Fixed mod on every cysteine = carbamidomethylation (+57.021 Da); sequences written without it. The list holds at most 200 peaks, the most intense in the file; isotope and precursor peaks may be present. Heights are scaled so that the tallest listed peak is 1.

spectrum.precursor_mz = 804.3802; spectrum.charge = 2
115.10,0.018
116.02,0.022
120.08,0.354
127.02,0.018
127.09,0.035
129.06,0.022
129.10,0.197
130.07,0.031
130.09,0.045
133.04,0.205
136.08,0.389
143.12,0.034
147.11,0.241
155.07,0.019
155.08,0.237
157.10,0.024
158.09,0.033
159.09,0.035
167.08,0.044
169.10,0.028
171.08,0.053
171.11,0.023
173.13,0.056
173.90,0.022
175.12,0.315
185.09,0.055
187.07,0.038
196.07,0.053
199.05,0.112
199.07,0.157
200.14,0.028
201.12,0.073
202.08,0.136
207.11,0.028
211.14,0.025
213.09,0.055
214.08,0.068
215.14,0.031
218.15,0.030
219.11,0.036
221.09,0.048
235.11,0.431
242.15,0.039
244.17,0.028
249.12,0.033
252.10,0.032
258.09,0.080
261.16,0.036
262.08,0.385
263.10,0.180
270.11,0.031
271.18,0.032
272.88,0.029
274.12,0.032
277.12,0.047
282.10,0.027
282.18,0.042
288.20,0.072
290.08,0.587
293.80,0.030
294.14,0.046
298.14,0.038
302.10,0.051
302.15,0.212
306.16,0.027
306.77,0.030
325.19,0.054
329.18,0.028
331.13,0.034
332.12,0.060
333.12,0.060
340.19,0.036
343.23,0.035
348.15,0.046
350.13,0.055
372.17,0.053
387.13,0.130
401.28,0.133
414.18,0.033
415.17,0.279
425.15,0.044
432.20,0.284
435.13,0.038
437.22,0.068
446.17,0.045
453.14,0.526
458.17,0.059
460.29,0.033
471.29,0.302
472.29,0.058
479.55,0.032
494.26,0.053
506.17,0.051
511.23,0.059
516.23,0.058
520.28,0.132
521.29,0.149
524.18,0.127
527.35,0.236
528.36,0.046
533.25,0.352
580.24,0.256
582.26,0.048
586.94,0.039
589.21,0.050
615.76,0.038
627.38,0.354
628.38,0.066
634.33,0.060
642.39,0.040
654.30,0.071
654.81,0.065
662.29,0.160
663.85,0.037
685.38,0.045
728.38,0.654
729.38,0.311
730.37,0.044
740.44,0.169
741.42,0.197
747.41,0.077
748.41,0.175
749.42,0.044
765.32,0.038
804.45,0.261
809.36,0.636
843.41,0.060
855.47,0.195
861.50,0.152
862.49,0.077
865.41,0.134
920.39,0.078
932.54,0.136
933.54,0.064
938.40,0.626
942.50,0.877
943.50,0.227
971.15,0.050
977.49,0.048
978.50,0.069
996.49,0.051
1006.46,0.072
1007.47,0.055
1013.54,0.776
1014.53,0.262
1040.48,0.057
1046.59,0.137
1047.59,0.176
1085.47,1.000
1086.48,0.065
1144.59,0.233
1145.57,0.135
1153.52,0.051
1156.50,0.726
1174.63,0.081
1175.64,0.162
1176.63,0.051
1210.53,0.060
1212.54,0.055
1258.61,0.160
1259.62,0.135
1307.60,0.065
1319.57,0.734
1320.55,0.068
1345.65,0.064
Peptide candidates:
* DFSNMASNNPELLR, probability 99%
Calculated monoisotopic mass: 1606.7410 Da
Intensity explained: 24%
Cleavages seen: 10 of 13
Protein: ACAP (MEDL_44499, A0A8S3TJM5)
Residues: 373-386
Order taken from the database: D1-F2, N4-M5, P10-E11
Identified fragments: 175.12 y1 +R; 288.20 y2 +L; 401.28 y3 +L; 627.38 y5 +PE; 741.42 y6 +N; 855.47 y7 +N; 942.50 y8 +S; 1013.54 y9 +A; 1258.61 y11 +NM; 1345.65 y12 +S; 263.10 b2 +DF; 350.13 b3 +S; 1320.55 b12; 158.09 y1-NH3; 271.18 y2-NH3; 332.12 b3-H2O; 446.17 b4-H2O; 235.11 a2; 333.12 internal SNM; 340.19 internal PEL; 120.08 F immonium; 628.38 y5 iso1; 943.50 y8 iso1; 1014.53 y9 iso1; 1259.62 y11 iso1
Likely co-fragmented peptide: CEYAFEFETPCR, charge 2, m/z 804.83; its peaks: 290.08 b2; 432.20 y3; 453.14 b3; 524.18 b4; 533.25 y4; 662.29 y5; 809.36 y6; 938.40 y7; 1085.47 y8; 1156.50 y9; 1319.57 y10

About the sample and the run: The analysed material came from Mytilus edulis. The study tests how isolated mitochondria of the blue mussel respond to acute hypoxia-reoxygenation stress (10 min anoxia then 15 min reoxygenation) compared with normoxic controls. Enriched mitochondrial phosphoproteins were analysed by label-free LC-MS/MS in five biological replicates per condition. Conditions of this sample: material: digestive gland mitochondria; extract: phosphoprotein enrichment; treatment: hypoxia-reoxygenation (10 min anoxia, 15 min reoxygenation). The proteins underwent trypsin digestion. Measured on Q Exactive.